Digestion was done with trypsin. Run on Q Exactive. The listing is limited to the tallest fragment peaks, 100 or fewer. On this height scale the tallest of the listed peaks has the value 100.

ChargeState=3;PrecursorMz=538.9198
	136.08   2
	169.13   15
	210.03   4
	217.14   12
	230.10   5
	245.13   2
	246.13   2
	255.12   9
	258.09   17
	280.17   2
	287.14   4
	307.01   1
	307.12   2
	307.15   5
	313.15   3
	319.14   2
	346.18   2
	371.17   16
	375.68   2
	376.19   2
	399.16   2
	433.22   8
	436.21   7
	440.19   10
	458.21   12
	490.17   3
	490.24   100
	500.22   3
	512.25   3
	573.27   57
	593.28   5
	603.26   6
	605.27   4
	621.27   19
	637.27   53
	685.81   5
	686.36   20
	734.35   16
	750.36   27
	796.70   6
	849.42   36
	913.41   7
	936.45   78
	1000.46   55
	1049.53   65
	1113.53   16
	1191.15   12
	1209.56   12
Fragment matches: 136.08: Imm-Y, 217.14: a2, 245.13: b2, 287.14: y6-CH4SO++, 319.14: y6++, 371.17: internal-PC[+57.0215]L, 375.68: y7++, 376.19: y3, 433.22: y4, 458.21: internal-PC[+57.0215]LS, 490.24: y5, 573.27: y6-CH4SO, 621.27: internal-PC[+57.0215]LSY, 637.27: y6, 685.81: y12++, 686.36: y7-CH4SO, 734.35: internal-PC[+57.0215]LSYL, 750.36: y7, 849.42: y8-CH4SO, 913.41: y8, 936.45: y9-CH4SO, 1000.46: y9, 1049.53: y10-CH4SO, 1113.53: y10
Likeliest peptide: LMPC[+57.0215]LSYLM[+15.9949]GGSNR
ID confidence: confident, 99%
PTMs: carbamidomethylation on C4 and oxidation on M9 | Matched intensity: 82% | Precursor neutral mass: 1613.738 Da | Residues the ladder does not order: L1-M2, P3-C4, S12-R14